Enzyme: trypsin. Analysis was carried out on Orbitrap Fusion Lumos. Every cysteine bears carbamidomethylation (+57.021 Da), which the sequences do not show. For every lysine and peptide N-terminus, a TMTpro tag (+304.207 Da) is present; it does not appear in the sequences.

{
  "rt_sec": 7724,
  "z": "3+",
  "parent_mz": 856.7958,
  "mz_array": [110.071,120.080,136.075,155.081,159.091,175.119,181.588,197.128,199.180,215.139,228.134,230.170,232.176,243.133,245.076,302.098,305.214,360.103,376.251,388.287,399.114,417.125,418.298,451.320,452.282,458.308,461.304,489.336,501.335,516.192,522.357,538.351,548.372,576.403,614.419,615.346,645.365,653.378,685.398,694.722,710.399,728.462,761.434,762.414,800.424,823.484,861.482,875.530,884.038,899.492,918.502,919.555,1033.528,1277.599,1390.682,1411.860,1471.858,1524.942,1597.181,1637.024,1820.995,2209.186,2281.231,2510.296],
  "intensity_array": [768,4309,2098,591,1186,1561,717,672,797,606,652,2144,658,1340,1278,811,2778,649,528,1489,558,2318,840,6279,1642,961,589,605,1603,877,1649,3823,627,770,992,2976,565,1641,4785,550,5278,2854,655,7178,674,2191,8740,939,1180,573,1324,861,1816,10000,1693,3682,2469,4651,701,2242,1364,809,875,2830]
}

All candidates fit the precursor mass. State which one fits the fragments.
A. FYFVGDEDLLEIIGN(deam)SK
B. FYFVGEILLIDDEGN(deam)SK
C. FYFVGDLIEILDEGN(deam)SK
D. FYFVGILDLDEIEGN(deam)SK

(A)
Match counts for b and y ions: 13 for A, 10 for B, 10 for C and 9 for D.

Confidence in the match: very strong
Explained peaks: y1 at 451.32, y2 at 538.35, y3 at 653.38, y4 at 710.40, y5 at 823.48, b1 at 452.28, b2 at 615.35, b3 at 762.41, b4 at 861.48, b5 at 918.50, b6 at 1033.53, b8 at 1277.60, b9 at 1390.68, internal LE-CO at 215.14, internal LE at 243.13, internal DE at 245.08, internal GDE at 302.10, internal DED at 360.10, internal GDED at 417.13, immonium F at 120.08, immonium Y at 136.08, whole tag at 305.21